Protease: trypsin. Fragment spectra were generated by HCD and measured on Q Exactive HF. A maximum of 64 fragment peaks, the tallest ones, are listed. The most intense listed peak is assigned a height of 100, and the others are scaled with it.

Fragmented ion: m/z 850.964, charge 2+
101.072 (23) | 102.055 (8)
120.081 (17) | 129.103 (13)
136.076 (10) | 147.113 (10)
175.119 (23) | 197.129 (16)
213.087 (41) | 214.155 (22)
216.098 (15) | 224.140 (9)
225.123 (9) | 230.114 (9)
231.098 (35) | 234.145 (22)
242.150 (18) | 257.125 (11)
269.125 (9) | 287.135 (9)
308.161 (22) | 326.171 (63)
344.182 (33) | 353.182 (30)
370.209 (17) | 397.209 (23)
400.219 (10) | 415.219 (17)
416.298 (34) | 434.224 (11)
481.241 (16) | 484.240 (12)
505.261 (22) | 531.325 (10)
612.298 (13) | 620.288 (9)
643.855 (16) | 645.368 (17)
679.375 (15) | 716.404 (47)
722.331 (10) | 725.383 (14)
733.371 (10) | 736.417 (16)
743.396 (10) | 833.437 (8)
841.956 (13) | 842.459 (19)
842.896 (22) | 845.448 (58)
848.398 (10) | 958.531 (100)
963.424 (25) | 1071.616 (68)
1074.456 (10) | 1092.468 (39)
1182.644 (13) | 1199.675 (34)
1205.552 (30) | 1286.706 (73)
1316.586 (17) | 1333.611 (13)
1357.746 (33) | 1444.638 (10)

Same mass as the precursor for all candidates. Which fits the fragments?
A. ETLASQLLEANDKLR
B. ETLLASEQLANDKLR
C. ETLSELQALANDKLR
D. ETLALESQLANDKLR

A fits best. Matched b and y ions by option: 17 for A, 9 for B, 9 for C and 12 for D.

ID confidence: 99%
Annotation:
  175.119 y1
  416.298 y3
  531.325 y4
  645.368 y5
  716.404 y6
  845.448 y7
  958.531 y8
  1071.616 y9
  1199.675 y10
  1286.706 y11
  643.855 y11 2+
  1357.746 y12
  679.375 y12 2+
  231.098 b2
  344.182 b3
  415.219 b4
  743.396 b7
  1182.644 y10-NH3
  213.087 b2-H2O
  326.171 b3-H2O
  397.209 b4-H2O
  484.240 b5-H2O
  612.298 b6-H2O
  725.383 b7-H2O
  102.055 a1
  841.956 precursor-H2O 2+
  216.098 internal-SQ
  269.125 internal-ASQ-H2O
  287.135 internal-ASQ
  400.219 internal-LASQ
  101.072 immonium Q
  842.459 precursor-H2O 2+ isotope
Probable co-eluting peptide: QLQQLEDDLDAAESK (2+), giving y1 147.113, y2 234.145, b2 242.150, b3 370.209, y4 434.224, y5 505.261, y6 620.288, y7 733.371, y8 848.398, y9 963.424, y10 1092.468, y11 1205.552, y12 1333.611